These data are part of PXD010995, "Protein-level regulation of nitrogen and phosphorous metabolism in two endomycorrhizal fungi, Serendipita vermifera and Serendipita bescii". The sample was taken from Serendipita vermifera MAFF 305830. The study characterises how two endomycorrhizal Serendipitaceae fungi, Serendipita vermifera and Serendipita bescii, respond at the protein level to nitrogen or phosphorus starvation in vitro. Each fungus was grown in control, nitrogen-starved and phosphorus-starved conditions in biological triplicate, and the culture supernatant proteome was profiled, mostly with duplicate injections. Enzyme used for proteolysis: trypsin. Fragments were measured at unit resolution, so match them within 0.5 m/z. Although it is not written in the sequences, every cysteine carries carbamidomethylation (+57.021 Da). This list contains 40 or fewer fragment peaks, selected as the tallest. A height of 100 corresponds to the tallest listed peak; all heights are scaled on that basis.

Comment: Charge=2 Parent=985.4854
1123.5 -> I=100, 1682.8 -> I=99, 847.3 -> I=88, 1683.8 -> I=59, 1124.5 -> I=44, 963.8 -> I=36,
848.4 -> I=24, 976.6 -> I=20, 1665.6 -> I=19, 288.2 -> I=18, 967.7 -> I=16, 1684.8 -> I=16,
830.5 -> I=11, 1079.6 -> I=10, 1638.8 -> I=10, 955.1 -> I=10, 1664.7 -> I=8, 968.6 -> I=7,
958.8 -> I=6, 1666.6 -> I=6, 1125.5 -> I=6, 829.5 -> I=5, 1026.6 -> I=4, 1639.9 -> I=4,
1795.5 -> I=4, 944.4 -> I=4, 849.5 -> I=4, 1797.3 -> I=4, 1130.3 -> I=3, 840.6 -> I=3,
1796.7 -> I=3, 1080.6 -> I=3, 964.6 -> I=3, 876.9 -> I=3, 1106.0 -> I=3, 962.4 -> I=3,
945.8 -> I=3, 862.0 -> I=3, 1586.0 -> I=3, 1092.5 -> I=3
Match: no confident match
Measured neutral mass: 1968.956 Da